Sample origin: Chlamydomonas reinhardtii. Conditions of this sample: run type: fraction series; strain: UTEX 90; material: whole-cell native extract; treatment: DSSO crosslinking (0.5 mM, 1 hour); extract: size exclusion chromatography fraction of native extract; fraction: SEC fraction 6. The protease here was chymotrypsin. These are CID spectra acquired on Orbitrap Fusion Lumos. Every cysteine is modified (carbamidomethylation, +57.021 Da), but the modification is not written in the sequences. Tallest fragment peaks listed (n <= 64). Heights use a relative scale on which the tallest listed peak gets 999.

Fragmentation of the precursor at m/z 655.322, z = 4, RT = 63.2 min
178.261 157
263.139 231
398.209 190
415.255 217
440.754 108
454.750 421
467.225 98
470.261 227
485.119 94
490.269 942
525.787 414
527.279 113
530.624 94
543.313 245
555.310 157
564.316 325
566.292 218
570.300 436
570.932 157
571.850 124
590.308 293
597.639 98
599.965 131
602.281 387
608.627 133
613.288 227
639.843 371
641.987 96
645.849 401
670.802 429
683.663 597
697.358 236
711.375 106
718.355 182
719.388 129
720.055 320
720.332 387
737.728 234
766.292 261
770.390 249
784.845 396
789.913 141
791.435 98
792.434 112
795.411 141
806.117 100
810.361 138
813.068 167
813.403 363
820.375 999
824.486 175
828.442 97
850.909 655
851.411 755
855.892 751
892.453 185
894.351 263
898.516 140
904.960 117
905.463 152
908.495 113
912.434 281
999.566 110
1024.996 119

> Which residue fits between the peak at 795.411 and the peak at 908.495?
Peak-to-peak difference 113.084; matches leucine or isoleucine (L/I), residue mass 113.084.

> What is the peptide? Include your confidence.
#1 GRENIPQIAAEVDGKTEDEVREY	0.99

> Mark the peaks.
mz,ion
467.23,y3
566.29,y4
810.36,y6
613.29,y10 2+
670.80,y11 2+
720.33,y12 2+
820.38,y14 2+
855.89,y15 2+
570.93,y15 3+
912.43,y16 2+
608.63,y16 3+
1025.00,y18 2+
683.66,y18 3+
570.30,b5
795.41,b7
398.21,b7 2+
908.50,b8
454.75,b8 2+
490.27,b9 2+
525.79,b10 2+
590.31,b11 2+
639.84,b12 2+
697.36,b13 2+
789.91,b15 2+
904.96,b17 2+
641.99,b18 3+
813.07,b22 3+
813.40,b22 3+ iso1
905.46,b17 2+ iso1

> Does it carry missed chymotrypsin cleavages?
It has none.

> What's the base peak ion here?
The m/z 820.375 peak is y14 2+, meaning the last 14 residues (AEVDGKTEDEVREY), charge 2+.